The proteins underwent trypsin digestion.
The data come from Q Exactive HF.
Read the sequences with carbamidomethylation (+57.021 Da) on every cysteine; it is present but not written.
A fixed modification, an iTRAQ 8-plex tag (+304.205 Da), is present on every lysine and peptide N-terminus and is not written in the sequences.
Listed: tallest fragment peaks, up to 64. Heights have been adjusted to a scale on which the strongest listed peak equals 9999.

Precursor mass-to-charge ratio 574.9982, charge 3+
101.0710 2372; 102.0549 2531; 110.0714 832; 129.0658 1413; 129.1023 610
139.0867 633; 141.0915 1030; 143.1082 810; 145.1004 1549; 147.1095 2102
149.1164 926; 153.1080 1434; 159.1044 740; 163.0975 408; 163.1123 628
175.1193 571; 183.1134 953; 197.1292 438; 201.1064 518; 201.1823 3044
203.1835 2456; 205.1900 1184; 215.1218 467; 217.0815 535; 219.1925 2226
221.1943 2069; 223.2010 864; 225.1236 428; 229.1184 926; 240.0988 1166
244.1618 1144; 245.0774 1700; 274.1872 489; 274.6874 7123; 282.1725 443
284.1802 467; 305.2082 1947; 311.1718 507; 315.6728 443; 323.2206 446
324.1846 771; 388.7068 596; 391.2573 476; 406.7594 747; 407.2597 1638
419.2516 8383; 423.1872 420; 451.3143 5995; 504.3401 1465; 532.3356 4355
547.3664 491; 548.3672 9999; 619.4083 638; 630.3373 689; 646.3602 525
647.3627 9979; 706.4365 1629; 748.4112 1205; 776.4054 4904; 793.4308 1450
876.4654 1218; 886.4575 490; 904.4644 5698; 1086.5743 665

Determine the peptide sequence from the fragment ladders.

The precursor at m/z 574.9982 with charge 3+ has a neutral mass of 1721.973 Da.

The y-ion series, read from the C-terminus, with a start of 19.018 (water plus a proton):
y1 451.3143: +432.2965 = K(+304.21)
y2 548.3672: +97.0529 = P
y3 619.4083: +71.0411 = A
y4 706.4365: +87.0282 = S
From the final y ion to the full peptide (MH+): 1016.54 = residues left unassigned

The b ions, taken from the N-terminus, build up from a proton (1.007):
b1 419.2516: +418.2443 = N with the terminal +304.21
b2 532.3356: +113.0840 = L/I
b3 647.3627: +115.0271 = D
b4 776.4054: +129.0427 = E
b5 904.4644: +128.0590 = Q

Between the cleavages of b 904.4644 and y 706.4365, by the precursor mass: 113.09 = L/I

For the matched peptide, NLDEQLSAPK, the calculated mass is 1721.977 Da. Telling L from I takes more than these masses.

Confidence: very strong, 99%
What each peak is:
m/z 101.0710: Q immonium
m/z 102.0549: E immonium
m/z 217.0815: int(DE-CO)
m/z 229.1184: int(LD)
m/z 245.0774: int(DE)
m/z 274.6874: y2^2+
m/z 305.2082: intact tag
m/z 391.2573: a1
m/z 419.2516: b1
m/z 451.3143: y1
m/z 504.3401: a2
m/z 532.3356: b2
m/z 548.3672: y2
m/z 619.4083: y3
m/z 630.3373: b3-NH3
m/z 647.3627: b3
m/z 706.4365: y4
m/z 748.4112: a4
m/z 776.4054: b4
m/z 876.4654: a5
m/z 886.4575: b5-H2O
m/z 904.4644: b5
m/z 1086.5743: b7-H2O